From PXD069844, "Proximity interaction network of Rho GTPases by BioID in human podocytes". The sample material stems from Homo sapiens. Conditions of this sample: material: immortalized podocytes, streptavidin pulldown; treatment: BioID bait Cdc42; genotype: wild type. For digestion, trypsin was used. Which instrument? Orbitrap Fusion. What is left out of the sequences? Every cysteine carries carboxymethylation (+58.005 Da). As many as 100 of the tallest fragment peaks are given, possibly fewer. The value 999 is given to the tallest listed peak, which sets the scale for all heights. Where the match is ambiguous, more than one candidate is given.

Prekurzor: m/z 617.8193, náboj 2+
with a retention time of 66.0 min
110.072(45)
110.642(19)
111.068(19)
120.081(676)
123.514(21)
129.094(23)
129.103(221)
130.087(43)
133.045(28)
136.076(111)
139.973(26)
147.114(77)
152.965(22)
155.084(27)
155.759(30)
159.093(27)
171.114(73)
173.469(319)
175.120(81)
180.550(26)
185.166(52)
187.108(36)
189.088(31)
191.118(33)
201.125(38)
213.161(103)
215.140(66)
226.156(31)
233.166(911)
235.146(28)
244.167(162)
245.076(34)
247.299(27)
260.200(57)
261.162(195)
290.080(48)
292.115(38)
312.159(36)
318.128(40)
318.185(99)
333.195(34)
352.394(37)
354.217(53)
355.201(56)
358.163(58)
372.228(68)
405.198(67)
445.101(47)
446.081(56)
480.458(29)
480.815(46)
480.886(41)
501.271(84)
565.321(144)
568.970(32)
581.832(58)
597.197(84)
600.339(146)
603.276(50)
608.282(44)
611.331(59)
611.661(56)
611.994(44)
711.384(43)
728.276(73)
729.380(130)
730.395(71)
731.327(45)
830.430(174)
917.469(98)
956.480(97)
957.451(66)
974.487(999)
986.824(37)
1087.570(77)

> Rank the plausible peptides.
FLGSTEVEQPK
Chance of being right: 99%

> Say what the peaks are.
immonium F: 120.081
y1-H2O+: 129.103
y1-NH3+: 130.087
y1+: 147.114
int(LG): 171.114
int(ST): 189.088
y2-H2O+: 226.156
a2+: 233.166
y2+: 244.167
b2+: 261.162
b3+: 318.185
y3-H2O+: 354.217
y3-NH3+: 355.201
int(EVE): 358.163
y3+: 372.228
y4+: 501.271
y5+: 600.339
y6+: 729.380
y7+: 830.430
y8+: 917.469
y9-H2O+: 956.480
y9-NH3+: 957.451
y9+: 974.487
y10+: 1087.570